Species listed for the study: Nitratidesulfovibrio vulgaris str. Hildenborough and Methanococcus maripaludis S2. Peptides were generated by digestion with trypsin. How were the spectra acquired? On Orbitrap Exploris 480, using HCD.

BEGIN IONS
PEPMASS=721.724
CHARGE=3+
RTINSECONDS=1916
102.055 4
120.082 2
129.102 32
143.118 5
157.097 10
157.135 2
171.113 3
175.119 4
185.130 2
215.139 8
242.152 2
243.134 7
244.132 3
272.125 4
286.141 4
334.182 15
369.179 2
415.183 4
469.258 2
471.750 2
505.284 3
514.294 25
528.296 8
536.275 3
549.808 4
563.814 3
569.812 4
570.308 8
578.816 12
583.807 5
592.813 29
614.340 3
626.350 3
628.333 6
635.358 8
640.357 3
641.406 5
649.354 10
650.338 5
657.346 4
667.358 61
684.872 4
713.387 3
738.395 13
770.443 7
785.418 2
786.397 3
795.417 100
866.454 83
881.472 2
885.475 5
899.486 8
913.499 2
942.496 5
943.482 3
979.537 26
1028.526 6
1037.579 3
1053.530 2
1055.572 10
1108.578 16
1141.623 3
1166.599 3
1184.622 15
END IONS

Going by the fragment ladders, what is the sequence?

From precursor m/z 721.724 and charge 3+, the neutral mass comes to 2162.150 Da.

y series, read from the C-terminus, starting from water plus a proton (19.018):
y1 175.119: +156.101 = R
y3 469.258: +294.139 = perhaps F + F
y4 570.308: +101.050 = T
y5 667.358: +97.050 = P
y6 738.395: +71.037 = A
y7 795.417: +57.022 = G
y8 866.454: +71.037 = A
y9 979.537: +113.083 = L/I
y10 1108.578: +129.041 = E
End of the y ladder to MH+: 1054.58 = a gap, left open

b ladder as read from the N-terminus, with a proton (1.007) as the base:
b 157.097: +156.090 = tentatively R, or G + V, order unknown
b 272.125: +115.028 = D
b 641.406: +369.281 = a gap, left open
b 770.443: +129.037 = E
b 885.475: +115.032 = D
b 942.496: +57.021 = G
b 1055.572: +113.076 = L/I
b 1184.622: +129.050 = E

Putting the steps together: {156.090}D{369.281}EDGLELAGAPT{294.139}R. This is not a full sequence. L = Leu or Ile.

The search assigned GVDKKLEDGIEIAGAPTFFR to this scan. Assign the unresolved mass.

Gap 156.090 -> GV (156.090)
Gap 369.281 -> KKL (369.274)
Gap 294.139 -> FF (294.137)
Its calculated mass is 2162.137 Da, and the precursor gives 2162.150.

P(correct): 99%
Peak identities: Imm-E 102.055, Imm-F 120.082, a2 129.102, int. GI-CO 143.118, b2 157.097, int. IA-CO 157.135, int. GI 171.113, y1 175.119, int. IA 185.130, int. LE-CO 215.139, int. IAG 242.152, int. LE 243.134, a3 244.132, b3 272.125, int. DGI 286.141, y5²⁺ 334.182, int. LEDG 415.183, y3 469.258, b9²⁺ 471.750, b10²⁺ 528.296, y4 570.308, b11-H2O²⁺ 583.807, b11²⁺ 592.813, b12-H2O²⁺ 640.357, b6 641.406, b12²⁺ 649.354, y5-NH3 650.338, y5 667.358, b13²⁺ 684.872, b14²⁺ 713.387, y6 738.395, b7 770.443, y7 795.417, y8 866.454, b8 885.475, b9 942.496, y9 979.537, b10-H2O 1037.579, b10 1055.572, y10 1108.578, b11-H2O 1166.599, b11 1184.622